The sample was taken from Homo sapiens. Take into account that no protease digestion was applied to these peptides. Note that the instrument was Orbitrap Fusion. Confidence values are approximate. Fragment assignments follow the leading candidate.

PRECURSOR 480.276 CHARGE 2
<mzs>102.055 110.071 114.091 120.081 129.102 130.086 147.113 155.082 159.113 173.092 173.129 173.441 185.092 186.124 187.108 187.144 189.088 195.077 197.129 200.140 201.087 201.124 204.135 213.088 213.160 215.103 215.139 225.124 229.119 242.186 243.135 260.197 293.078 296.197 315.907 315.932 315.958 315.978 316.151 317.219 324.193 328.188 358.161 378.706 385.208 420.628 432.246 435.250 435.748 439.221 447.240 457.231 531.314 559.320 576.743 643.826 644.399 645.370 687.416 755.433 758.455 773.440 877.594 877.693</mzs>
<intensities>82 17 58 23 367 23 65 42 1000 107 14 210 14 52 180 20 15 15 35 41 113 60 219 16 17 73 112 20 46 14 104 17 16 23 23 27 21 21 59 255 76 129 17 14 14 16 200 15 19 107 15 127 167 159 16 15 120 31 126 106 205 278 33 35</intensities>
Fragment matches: 147.113 = y1 +K | 204.135 = y2 +G | 317.219 = y3 +I | 432.246 = y4 +D | 531.314 = y5 +V | 644.399 = y6 +L | 773.440 = y7 +E | 187.108 = b2 +SV | 316.151 = b3 +E | 129.102 = y1-H2O | 130.086 = y1-NH3 | 186.124 = y2-H2O | 755.433 = y7-H2O | 159.113 = a2 | 201.124 = internal-VE-CO | 213.160 = internal-LV | 215.103 = internal-VD | 215.139 = internal-EL-CO | 225.124 = internal-EL-H2O | 229.119 = internal-VE | 243.135 = internal-EL | 328.188 = internal-LVD | 385.208 = internal-VDIG | 457.231 = internal-ELVD | 102.055 = imm E
Peptide: SVELVDIGK
Probability: 0.99
Formula: C42H74N10O15; Calculated mass: 958.5335 Da; Intensity explained: 68%; Protein: Cytosolic non-specific dipeptidase (CNDP2, Q96KP4); Organism: Homo sapiens; Order taken from the database: S1-V2